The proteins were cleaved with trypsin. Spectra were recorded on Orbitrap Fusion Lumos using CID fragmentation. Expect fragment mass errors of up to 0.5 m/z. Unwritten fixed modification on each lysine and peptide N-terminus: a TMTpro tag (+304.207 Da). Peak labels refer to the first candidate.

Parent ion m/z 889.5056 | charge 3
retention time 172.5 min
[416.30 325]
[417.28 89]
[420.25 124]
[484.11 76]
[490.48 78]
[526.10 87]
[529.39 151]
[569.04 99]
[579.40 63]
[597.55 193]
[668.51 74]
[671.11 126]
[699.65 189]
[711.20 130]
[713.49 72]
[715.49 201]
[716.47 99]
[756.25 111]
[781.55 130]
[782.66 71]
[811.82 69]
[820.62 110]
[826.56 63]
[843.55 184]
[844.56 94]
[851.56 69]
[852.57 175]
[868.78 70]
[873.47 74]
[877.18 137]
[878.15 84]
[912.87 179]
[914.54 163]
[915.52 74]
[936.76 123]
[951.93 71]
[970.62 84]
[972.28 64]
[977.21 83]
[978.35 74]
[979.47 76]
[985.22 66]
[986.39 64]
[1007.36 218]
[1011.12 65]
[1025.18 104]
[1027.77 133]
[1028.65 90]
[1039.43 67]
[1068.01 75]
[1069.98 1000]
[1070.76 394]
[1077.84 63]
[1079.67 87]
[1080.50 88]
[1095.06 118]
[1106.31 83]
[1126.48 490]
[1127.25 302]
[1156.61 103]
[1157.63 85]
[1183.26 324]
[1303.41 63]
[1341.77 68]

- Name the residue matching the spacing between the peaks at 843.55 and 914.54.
  Measured gap 70.99 versus residue mass 71.04: a match to alanine (A).

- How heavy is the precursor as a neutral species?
  2665.495 Da = 3 × (m/z − 1.00728).

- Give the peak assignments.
  416.30: y3+ +IQR, 529.39: y4+ +L, 715.49: y5+ +W, 843.55: y6+ +Q, 914.54: y7+ +A, 1027.77: y8+ +L, 1156.61: y9+ +E, 668.51: b3+ +SYI, 781.55: b4+ +I, 852.57: b5+ +A, 1079.67: b8+ +GGL, 569.04: b9++ +G, 597.55: b10++ +G, 671.11: b11++ +F, 699.65: b12++ +G, 756.25: b13++ +L, 820.62: b14++ +E, 877.18: b15++ +L, 912.87: b16++ +A, 1069.98: b18++ +QW, 1126.48: b19++ +L, 826.56: y6-NH3+, 417.28: y3+ isotope, 716.47: y5+ isotope, 782.66: b4+ isotope, 844.56: y6+ isotope, 915.52: y7+ isotope, 1028.65: y8+ isotope, 1157.63: y9+ isotope

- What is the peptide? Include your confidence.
  SYIIAGGLGGFGLELAQWLIQR
How sure: 0.99
Other candidates: none close

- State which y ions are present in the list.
  y3, y4, y5, y6, y7, y8 and y9.